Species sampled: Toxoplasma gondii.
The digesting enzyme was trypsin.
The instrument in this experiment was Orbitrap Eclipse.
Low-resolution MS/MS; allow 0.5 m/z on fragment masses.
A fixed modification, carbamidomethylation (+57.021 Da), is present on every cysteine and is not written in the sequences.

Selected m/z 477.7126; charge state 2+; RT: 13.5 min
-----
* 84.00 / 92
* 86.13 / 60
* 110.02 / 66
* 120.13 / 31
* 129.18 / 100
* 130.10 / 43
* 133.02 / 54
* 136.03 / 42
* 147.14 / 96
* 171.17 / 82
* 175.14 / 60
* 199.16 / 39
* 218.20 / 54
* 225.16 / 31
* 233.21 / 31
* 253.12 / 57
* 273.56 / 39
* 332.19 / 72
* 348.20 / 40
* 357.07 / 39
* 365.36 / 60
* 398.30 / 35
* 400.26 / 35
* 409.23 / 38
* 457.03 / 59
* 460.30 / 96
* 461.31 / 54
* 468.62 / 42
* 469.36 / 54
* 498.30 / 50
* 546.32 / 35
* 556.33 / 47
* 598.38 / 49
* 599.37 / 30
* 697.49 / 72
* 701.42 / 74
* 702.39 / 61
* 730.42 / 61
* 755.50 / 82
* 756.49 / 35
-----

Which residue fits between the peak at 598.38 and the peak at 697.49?
Between the peaks lies a gap of 99.11, matching valine (V), for which the residue mass is 99.07.

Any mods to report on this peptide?
Modifications to report: none.

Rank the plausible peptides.
CPVCYQK
Confidence in the match: fairly confident

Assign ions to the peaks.
129.18 → y1-H2O
133.02 → a1
136.03 → immonium Y
147.14 → y1
357.07 → b3
468.62 → p-H2O^2
598.38 → y4
697.49 → y5

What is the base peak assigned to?
That's y1-H2O at m/z 129.18, in other words the last residue (K), charge 1+ after loss of water.